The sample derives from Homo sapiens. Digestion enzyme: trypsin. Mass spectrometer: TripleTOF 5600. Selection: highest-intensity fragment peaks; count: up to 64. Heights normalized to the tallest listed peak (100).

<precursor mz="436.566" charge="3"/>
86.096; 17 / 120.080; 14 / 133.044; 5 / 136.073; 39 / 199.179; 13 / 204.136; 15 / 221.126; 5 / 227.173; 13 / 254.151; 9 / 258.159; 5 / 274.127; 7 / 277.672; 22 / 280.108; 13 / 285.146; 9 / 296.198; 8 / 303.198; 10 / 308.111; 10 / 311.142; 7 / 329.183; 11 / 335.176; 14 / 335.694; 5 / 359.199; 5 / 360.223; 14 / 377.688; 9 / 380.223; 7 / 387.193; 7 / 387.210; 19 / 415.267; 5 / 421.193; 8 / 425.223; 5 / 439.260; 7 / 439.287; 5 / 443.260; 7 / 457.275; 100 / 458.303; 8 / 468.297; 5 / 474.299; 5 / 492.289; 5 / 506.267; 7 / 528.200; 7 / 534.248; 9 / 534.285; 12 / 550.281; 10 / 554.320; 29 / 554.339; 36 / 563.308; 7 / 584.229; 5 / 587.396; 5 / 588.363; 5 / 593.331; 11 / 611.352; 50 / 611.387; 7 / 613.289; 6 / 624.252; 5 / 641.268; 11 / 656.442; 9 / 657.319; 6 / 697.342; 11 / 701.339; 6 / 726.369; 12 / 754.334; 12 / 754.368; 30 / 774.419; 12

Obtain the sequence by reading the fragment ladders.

Neutral precursor mass: 1306.676 Da, from m/z 436.566 at charge 3+.

y series, reading in from the C-terminus, initial value water plus a proton (19.018):
y2 204.136: +185.118 = a gap that may be G + K (this step gives no order)
y3 303.198: +99.062 = V
y4 360.223: +57.025 = G
y5 457.275: +97.052 = P
y6 554.339: +97.064 = P
y7 611.352: +57.013 = G
y8 774.419: +163.067 = Y
Remainder from the last y ion to MH+: 533.26 = a stretch that the mass alone does not identify

With a proton (1.007) as the starting point, the b ladder from the N-terminus reads:
b2 227.173: +226.166 = a gap consistent with L/I + L/I
b3 387.210: +160.037 = C(+57.02)
b4 534.285: +147.075 = F
b5 697.342: +163.057 = Y
b6 754.368: +57.026 = G

Together the steps give <gap 226.166>C[Carbamidomethyl]FYGPPGV<gap 185.118>, with each open stretch written as its mass.

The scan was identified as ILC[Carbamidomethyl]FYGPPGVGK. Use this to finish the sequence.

IL accounts for the 226.166 gap (calc. 226.168).
GK accounts for the 185.118 gap (calc. 185.116).
The whole peptide comes to 1306.674 Da, against 1306.676 measured.

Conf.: secure, 99%
Fragment annotation: 204.136 is y2 | 303.198 is y3 | 360.223 is y4 | 457.275 is y5 | 554.339 is y6 | 277.672 is y6^2 | 611.352 is y7 | 774.419 is y8 | 227.173 is b2 | 387.210 is b3 | 534.285 is b4 | 697.342 is b5 | 754.368 is b6 | 199.179 is a2 | 726.369 is a6 | 254.151 is PGV internal | 311.142 is FY internal | 421.193 is LC[Carbamidomethyl]F internal | 86.096 is imm(L/I) | 120.080 is imm(F) | 133.044 is imm(C(cam)) | 136.073 is imm(Y)